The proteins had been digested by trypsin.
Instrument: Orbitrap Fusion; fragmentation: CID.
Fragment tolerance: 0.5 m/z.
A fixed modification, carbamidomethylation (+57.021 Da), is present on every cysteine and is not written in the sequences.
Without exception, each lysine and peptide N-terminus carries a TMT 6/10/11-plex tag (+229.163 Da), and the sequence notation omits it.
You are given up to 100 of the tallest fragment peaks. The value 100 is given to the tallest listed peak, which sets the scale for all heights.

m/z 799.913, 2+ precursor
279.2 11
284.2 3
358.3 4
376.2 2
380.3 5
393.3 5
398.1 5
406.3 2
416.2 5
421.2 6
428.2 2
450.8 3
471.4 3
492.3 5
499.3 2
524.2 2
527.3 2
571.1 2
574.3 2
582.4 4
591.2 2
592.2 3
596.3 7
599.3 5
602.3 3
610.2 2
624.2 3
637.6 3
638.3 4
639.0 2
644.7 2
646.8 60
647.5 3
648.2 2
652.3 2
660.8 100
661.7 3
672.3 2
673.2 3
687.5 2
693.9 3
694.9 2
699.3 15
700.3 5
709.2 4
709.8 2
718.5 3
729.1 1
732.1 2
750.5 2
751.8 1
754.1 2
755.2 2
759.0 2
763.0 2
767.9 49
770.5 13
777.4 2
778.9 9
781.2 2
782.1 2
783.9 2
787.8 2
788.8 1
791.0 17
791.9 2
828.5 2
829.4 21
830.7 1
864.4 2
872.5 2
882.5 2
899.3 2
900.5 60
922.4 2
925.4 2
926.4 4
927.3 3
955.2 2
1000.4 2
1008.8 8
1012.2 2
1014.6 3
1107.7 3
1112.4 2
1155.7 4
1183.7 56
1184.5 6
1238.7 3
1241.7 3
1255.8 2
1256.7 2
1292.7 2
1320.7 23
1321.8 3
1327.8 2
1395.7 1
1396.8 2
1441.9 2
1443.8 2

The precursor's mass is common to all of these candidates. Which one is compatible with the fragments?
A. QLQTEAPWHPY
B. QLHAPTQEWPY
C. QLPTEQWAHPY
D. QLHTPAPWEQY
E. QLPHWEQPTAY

Answer: A

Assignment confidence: confident, 99%
Ions assigned: 279.2: y2, 358.3: b1, 398.1: y3-H2O, 416.2: y3, 471.4: b2, 582.4: b3-NH3, 599.3: b3, 602.3: y4, 660.8: b9++, 699.3: y5, 770.5: y6, 791.0: precursor-H2O++, 829.4: b5, 872.5: a6, 900.5: b6, 1155.7: a8, 1183.7: b8, 1184.5: b8 iso1, 1241.7: y10, 1292.7: a9, 1320.7: b9, 1321.8: b9 iso1